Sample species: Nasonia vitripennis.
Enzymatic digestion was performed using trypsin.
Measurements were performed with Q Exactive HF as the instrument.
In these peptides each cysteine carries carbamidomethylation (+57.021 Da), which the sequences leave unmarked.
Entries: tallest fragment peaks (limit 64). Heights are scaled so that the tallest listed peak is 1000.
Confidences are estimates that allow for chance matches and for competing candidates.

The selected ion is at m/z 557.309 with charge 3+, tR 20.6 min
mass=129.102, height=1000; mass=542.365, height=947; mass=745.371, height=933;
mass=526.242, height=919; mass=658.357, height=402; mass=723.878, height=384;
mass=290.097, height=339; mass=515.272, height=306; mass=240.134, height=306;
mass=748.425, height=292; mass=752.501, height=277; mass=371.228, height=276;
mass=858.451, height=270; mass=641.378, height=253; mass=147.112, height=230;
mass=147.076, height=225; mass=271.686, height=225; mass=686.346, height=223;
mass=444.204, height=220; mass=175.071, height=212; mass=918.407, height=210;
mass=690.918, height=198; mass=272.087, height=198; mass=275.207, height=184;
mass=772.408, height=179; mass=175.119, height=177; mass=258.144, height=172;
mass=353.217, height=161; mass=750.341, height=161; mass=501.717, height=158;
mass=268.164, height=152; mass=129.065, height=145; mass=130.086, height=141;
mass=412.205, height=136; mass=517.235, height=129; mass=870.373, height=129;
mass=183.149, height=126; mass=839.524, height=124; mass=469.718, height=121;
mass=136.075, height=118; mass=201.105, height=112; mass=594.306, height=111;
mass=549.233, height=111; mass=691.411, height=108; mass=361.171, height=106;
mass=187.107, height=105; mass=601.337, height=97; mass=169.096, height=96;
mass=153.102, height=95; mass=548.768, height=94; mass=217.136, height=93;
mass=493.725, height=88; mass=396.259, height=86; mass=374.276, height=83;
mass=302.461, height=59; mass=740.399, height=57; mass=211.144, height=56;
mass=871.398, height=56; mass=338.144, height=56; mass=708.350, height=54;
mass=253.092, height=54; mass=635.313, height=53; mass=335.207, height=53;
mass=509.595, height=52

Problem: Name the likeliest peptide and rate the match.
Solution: SSDVGEKQSPLPAVKK
Confidence in the match: firm

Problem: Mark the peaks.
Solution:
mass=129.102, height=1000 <y(1)-H2O>; mass=542.365, height=947 <y(5)>; mass=745.371, height=933 <unknown>;
mass=526.242, height=919 <unknown>; mass=658.357, height=402 <unknown>; mass=723.878, height=384 <unknown>;
mass=290.097, height=339 <b(3)>; mass=515.272, height=306 <unknown>; mass=240.134, height=306 <unknown>;
mass=748.425, height=292 <y(14)^2+>; mass=752.501, height=277 <y(7)>; mass=371.228, height=276 <unknown>;
mass=858.451, height=270 <unknown>; mass=641.378, height=253 <y(12)^2+>; mass=147.112, height=230 <y(1)>;
mass=147.076, height=225 <a(2)>; mass=271.686, height=225 <y(5)^2+>; mass=686.346, height=223 <unknown>;
mass=444.204, height=220 <unknown>; mass=175.071, height=212 <b(2)>; mass=918.407, height=210 <b(9)>;
mass=690.918, height=198 <y(13)^2+>; mass=272.087, height=198 <b(3)-H2O>; mass=275.207, height=184 <y(2)>;
mass=772.408, height=179 <unknown>; mass=175.119, height=177 <unknown>; mass=258.144, height=172 <unknown>;
mass=353.217, height=161 <unknown>; mass=750.341, height=161 <unknown>; mass=501.717, height=158 <unknown>;
mass=268.164, height=152 <int PAV>; mass=129.065, height=145 <unknown>; mass=130.086, height=141 <y(1)-NH3>;
mass=412.205, height=136 <unknown>; mass=517.235, height=129 <unknown>; mass=870.373, height=129 <unknown>;
mass=183.149, height=126 <unknown>; mass=839.524, height=124 <unknown>; mass=469.718, height=121 <unknown>;
mass=136.075, height=118 <unknown>; mass=201.105, height=112 <unknown>; mass=594.306, height=111 <unknown>;
mass=549.233, height=111 <unknown>; mass=691.411, height=108 <unknown>; mass=361.171, height=106 <unknown>;
mass=187.107, height=105 <unknown>; mass=601.337, height=97 <unknown>; mass=169.096, height=96 <unknown>;
mass=153.102, height=95 <unknown>; mass=548.768, height=94 <unknown>; mass=217.136, height=93 <unknown>;
mass=493.725, height=88 <unknown>; mass=396.259, height=86 <int PAVK>; mass=374.276, height=83 <y(3)>;
mass=302.461, height=59 <unknown>; mass=740.399, height=57 <unknown>; mass=211.144, height=56 <unknown>;
mass=871.398, height=56 <unknown>; mass=338.144, height=56 <unknown>; mass=708.350, height=54 <unknown>;
mass=253.092, height=54 <unknown>; mass=635.313, height=53 <unknown>; mass=335.207, height=53 <unknown>;
mass=509.595, height=52 <unknown>

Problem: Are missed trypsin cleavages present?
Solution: After K7 and K15; 2 in total.